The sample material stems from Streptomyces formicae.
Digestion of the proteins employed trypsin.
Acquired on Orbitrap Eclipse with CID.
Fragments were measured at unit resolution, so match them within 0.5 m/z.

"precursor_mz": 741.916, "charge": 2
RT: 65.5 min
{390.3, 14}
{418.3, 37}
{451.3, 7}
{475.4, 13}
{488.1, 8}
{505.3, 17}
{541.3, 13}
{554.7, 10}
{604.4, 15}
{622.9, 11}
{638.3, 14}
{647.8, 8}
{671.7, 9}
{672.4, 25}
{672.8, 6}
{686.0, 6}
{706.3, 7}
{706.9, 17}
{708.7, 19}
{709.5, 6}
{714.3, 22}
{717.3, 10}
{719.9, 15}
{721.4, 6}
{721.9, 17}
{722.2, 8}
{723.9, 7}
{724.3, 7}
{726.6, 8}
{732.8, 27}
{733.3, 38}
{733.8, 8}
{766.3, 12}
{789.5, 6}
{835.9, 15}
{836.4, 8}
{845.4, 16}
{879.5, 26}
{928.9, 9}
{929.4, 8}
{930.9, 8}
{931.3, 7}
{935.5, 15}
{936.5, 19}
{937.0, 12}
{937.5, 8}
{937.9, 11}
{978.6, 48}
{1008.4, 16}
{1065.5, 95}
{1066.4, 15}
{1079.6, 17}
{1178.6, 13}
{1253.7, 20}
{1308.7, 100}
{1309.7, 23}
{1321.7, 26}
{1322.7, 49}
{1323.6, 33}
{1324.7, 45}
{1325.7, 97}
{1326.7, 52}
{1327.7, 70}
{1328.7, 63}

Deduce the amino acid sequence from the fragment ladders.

The precursor at m/z 741.916 with charge 2+ has a neutral mass of 1481.817 Da.

Start at 19.018 (water plus a proton) and follow the y series from the C-terminus:
y? 505.3: +486.3 = a gap that this step does not resolve
y? 604.4: +99.1 = V
y? 717.3: +112.9 = L/I
y? 845.4: +128.1 = Q
y? 1008.4: +163.0 = Y
y? 1065.5: +57.1 = G
MH+ minus the last y ion: 417.3 = L/I with the terminal +304.21

b ladder (N-terminus first), start = proton (1.007):
b1 418.3: +417.3 = L/I with the terminal +304.21
b2 475.4: +57.1 = G
b3 638.3: +162.9 = Y
b4 766.3: +128.0 = Q
b5 879.5: +113.2 = L/I
b6 978.6: +99.1 = V
b7 1079.6: +101.0 = T
b9 1308.7: +229.1 = a gap that could be D + N, or Q + T
End of the b ladder to MH+ - H2O: 156.1 = R

These steps get as far as (tmtpro)-LGYQLVT(229.1 Da)R, leaving the gaps open. L stands for leucine or isoleucine, which have the same mass.

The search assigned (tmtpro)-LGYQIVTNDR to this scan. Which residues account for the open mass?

229.1 Da is ND, whose residues add up to 229.070.
Its calculated mass is 1481.816 Da, and the precursor gives 1481.817.

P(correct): 99%
Fragment ions: 390.3 a1, 418.3 b1, 475.4 b2, 488.1 y4-NH3, 505.3 y4, 604.4 y5, 638.3 b3, 717.3 y6, 733.3 precursor-H2O++, 766.3 b4, 845.4 y7, 879.5 b5, 978.6 b6, 1008.4 y8, 1065.5 y9, 1066.4 y9 13C, 1079.6 b7, 1308.7 b9, 1309.7 b9 13C